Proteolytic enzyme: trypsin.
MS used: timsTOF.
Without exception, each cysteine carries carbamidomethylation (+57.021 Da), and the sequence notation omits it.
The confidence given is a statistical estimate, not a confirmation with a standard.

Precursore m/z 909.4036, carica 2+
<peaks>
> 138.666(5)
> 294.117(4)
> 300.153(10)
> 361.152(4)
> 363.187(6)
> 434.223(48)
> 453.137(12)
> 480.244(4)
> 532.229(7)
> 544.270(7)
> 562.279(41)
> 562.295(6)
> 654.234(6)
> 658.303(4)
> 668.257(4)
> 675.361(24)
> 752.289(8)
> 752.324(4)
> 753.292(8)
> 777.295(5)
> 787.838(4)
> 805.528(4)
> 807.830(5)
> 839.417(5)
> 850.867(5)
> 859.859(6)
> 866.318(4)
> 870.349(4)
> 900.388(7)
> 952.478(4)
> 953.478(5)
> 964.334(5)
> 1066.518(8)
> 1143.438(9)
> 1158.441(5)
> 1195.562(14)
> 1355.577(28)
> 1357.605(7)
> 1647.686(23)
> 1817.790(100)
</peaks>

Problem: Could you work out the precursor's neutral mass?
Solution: Subtract 1.00728 from the m/z and multiply the result by 2: 1816.793 Da.

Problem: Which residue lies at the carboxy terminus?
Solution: Lysine (K)

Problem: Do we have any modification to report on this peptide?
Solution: The answer is no.

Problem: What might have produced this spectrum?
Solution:
* VAEYCENNYIQATDK, 99%

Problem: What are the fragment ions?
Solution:
p 1817.790
y4 434.223
y5 562.279
y11 1355.577
y6 675.361
y13 1647.686
y10 1195.562
b3 300.153
b9 1143.438
y9 1066.518
b6 752.289
y5-H2O 544.270
p-H2O++ 900.388
y3 363.187
y14++ 859.859
y14-H2O++ 850.867
y8 M+1 953.478
b7 866.318
y8 952.478

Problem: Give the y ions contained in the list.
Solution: y3, y4, y5, y6, y8, y9, y10, y11, y13 and y14.

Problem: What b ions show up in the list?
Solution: b3, b6, b7 and b9.

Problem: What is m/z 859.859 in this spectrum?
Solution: You are looking at y14++ at m/z 859.859, which corresponds to the last 14 residues (AEYCENNYIQATDK), charge 2+.